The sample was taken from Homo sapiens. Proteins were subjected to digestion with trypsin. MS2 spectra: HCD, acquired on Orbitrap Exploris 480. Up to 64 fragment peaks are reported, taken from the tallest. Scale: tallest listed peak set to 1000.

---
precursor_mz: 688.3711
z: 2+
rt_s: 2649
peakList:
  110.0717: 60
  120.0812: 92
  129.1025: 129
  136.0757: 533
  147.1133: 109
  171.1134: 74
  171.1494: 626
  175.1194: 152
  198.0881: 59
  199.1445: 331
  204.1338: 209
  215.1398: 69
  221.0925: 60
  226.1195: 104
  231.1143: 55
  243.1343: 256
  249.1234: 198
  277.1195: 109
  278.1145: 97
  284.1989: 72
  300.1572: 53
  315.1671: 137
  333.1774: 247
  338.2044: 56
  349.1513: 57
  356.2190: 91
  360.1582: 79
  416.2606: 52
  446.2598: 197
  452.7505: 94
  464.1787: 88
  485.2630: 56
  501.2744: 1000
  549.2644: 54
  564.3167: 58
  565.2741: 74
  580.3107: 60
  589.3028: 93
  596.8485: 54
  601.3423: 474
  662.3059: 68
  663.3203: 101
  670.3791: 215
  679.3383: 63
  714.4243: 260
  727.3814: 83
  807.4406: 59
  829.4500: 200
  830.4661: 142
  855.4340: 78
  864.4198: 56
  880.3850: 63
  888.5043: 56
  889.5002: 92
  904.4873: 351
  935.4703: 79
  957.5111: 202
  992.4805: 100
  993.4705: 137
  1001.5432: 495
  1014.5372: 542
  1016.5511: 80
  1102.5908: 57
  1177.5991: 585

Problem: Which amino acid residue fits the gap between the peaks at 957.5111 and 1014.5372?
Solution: Observed difference: 57.0261. Matching residue: glycine (G). Residue mass: 57.0215.

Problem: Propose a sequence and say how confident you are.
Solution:
1. VVYGGADIGQQIR (secure, 99%)

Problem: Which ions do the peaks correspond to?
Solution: 175.1194 (y1); 416.2606 (y3); 601.3423 (y5); 714.4243 (y6); 829.4500 (y7); 957.5111 (y9); 1014.5372 (y10); 1177.5991 (y11); 589.3028 (y11++); 199.1445 (b2); 171.1494 (a2); 278.1145 (int(YGG)); 300.1572 (int(ADI)); 349.1513 (int(YGGA)); 136.0757 (imm. Y)